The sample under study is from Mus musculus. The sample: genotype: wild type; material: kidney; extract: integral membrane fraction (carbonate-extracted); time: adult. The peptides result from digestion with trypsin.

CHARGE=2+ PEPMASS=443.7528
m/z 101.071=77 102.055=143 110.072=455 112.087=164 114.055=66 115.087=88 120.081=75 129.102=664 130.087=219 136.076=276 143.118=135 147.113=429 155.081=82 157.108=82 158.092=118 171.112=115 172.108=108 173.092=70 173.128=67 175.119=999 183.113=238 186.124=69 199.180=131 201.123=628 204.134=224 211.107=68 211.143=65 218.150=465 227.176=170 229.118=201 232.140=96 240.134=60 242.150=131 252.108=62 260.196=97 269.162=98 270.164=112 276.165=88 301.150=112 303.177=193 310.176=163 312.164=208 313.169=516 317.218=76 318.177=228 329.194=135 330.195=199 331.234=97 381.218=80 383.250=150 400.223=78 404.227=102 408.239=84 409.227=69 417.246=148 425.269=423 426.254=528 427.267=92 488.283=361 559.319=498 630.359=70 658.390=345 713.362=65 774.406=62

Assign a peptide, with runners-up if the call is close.
EVVAAVNGK
Reliability: secure

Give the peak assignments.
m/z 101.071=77 [?] 102.055=143 [a1] 110.072=455 [?] 112.087=164 [?] 114.055=66 [?] 115.087=88 [?] 120.081=75 [?] 129.102=664 [y1-H2O] 130.087=219 [y1-NH3] 136.076=276 [?] 143.118=135 [?] 147.113=429 [y1] 155.081=82 [?] 157.108=82 [?] 158.092=118 [?] 171.112=115 [?] 172.108=108 [?] 173.092=70 [?] 173.128=67 [?] 175.119=999 [?] 183.113=238 [?] 186.124=69 [y2-H2O] 199.180=131 [?] 201.123=628 [a2] 204.134=224 [y2] 211.107=68 [b2-H2O] 211.143=65 [?] 218.150=465 [?] 227.176=170 [?] 229.118=201 [b2] 232.140=96 [?] 240.134=60 [?] 242.150=131 [internal-VAA] 252.108=62 [?] 260.196=97 [?] 269.162=98 [?] 270.164=112 [?] 276.165=88 [?] 301.150=112 [y3-NH3] 303.177=193 [?] 310.176=163 [b3-H2O] 312.164=208 [?] 313.169=516 [?] 317.218=76 [?] 318.177=228 [y3] 329.194=135 [?] 330.195=199 [?] 331.234=97 [?] 381.218=80 [b4-H2O] 383.250=150 [?] 400.223=78 [y4-NH3] 404.227=102 [?] 408.239=84 [?] 409.227=69 [?] 417.246=148 [y4] 425.269=423 [?] 426.254=528 [?] 427.267=92 [?] 488.283=361 [y5] 559.319=498 [y6] 630.359=70 [?] 658.390=345 [y7] 713.362=65 [?] 774.406=62 [?]

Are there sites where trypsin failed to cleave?
No missed cleavages.